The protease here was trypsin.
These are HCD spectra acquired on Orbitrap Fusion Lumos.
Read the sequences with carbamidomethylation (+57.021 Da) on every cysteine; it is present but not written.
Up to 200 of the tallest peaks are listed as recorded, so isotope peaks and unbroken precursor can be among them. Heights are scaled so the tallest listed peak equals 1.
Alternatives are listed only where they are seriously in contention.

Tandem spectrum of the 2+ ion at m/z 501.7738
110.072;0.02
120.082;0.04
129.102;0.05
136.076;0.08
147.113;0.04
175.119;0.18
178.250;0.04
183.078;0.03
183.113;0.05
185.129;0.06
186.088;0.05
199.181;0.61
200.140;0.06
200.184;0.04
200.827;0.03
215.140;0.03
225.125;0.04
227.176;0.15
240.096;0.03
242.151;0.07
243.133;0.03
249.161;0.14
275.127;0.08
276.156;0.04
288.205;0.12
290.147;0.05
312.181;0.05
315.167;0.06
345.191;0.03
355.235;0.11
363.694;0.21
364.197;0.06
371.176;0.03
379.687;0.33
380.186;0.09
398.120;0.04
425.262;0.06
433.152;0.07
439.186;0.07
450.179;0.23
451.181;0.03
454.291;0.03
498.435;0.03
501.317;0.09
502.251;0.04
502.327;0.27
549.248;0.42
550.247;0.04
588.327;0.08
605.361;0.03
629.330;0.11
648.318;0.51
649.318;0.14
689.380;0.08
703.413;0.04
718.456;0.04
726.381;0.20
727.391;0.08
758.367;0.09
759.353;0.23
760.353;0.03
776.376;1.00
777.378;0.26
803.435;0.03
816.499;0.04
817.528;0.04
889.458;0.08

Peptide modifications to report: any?
No, nothing to report.

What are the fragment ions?
175.119  y1 +R
290.147  y2 +D
450.179  y3 +C
549.248  y4 +V
275.127  y4++
648.318  y5 +V
776.376  y6 +Q
889.458  y7 +I
227.176  b2 +LI
355.235  b3 +Q
433.152  y3-NH3
758.367  y6-H2O
759.353  y6-NH3
379.687  y6-H2O++
199.181  a2
242.151  internal-IQ
200.184  a2 M+1
380.186  y6-H2O++ M+1
451.181  y3 M+1
550.247  y4 M+1
649.318  y5 M+1
760.353  y6-NH3 M+1
777.378  y6 M+1

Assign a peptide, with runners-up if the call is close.
LIQVVCDR, 0.99

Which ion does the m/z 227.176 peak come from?
Peak m/z 227.176 -> b2: the first 2 residues (LI), charge 1+.

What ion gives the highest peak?
m/z 776.376 is assigned as y6, that is, the last 6 residues (QVVCDR), charge 1+.

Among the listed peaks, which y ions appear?
y1, y2, y3, y4, y5, y6 and y7.